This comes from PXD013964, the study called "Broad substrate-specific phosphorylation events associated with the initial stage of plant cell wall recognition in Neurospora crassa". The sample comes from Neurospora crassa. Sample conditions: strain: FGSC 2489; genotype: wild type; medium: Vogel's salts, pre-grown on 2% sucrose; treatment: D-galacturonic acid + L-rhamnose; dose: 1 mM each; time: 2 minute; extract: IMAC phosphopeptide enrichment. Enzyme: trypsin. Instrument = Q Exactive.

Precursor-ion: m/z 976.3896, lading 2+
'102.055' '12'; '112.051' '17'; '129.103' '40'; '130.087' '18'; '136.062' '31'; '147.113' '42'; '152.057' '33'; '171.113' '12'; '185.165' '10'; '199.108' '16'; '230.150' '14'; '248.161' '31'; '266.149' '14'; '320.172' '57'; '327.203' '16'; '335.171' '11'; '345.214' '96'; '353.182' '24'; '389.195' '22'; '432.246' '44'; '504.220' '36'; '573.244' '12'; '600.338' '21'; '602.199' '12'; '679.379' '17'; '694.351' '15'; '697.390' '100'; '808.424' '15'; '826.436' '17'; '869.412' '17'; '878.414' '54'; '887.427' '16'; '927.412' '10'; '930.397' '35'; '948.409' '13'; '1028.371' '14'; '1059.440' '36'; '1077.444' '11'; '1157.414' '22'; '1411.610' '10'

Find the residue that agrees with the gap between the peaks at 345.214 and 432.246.
The observed gap, 87.032, agrees with the residue mass of serine (S), 87.032.

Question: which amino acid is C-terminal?
Lysine, symbol K.

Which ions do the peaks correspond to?
immonium E 102.055, y1-H2O 129.103, y1-NH3 130.087, y1 147.113, int PT-CO 171.113, int PT 199.108, y2-H2O 230.150, y2 248.161, int PPA 266.149, b2 320.172, y3-H2O 327.203, y3 345.214, int PPAS 353.182, b3-H3PO4 389.195, y4 432.246, b4-H3PO4 504.220, y6 600.338, b4 602.199, y7-H2O 679.379, y7 697.390, y8-H2O 808.424, y8 826.436, prec-H3PO4 2+ 927.412, b8-H3PO4 1028.371, b9-H3PO4 1157.414

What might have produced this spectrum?
RYS[Phospho]DS[Phospho]EIDEPPASPTK [secure]